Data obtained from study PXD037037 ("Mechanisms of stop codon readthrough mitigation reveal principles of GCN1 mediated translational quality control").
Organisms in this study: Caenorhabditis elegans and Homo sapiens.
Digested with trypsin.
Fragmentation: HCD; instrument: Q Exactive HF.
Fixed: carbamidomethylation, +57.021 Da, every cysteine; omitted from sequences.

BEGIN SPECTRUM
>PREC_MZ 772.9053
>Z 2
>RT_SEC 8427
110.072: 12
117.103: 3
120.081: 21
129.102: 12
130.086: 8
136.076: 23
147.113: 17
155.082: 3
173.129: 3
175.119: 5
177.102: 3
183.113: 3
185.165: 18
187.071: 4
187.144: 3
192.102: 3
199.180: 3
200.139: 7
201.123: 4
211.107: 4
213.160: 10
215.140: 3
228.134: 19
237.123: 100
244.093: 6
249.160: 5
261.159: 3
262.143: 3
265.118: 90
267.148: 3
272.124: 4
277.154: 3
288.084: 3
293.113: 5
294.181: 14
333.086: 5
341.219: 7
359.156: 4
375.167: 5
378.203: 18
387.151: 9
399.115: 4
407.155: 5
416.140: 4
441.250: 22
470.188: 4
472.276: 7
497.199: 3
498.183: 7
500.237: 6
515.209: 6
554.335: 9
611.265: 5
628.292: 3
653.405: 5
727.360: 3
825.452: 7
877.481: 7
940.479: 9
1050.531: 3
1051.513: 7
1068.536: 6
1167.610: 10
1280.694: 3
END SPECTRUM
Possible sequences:
1) TYIVQDGDVIFFK: 99%
PTMs: none
Mass error: +2.5 ppm
Matched intensity: 77%
Backbone bonds with an ion: 10 of 12
Measured neutral mass: 1543.796 Da
Order taken from the database: T1-Y2, G7-D8
Peak assignments: 120.081 (F immonium), 129.102 (y1-H2O), 130.086 (y1-NH3), 136.076 (Y immonium), 147.113 (y1), 185.165 (IV-CO internal), 200.139 (VQ-CO internal), 213.160 (IV internal), 228.134 (VQ internal), 237.123 (a2), 244.093 (QD internal), 261.159 (IF internal), 265.118 (b2), 272.124 (GDV internal), 277.154 (y2-NH3), 288.084 (DGD internal), 294.181 (y2), 341.219 (IVQ internal), 378.203 (b3), 387.151 (DGDV internal), 416.140 (QDGD internal), 441.250 (y3), 554.335 (y4), 653.405 (y5), 825.452 (y7), 940.479 (y8), 1050.531 (y9-H2O), 1051.513 (y9-NH3), 1068.536 (y9), 1167.610 (y10), 1280.694 (y11)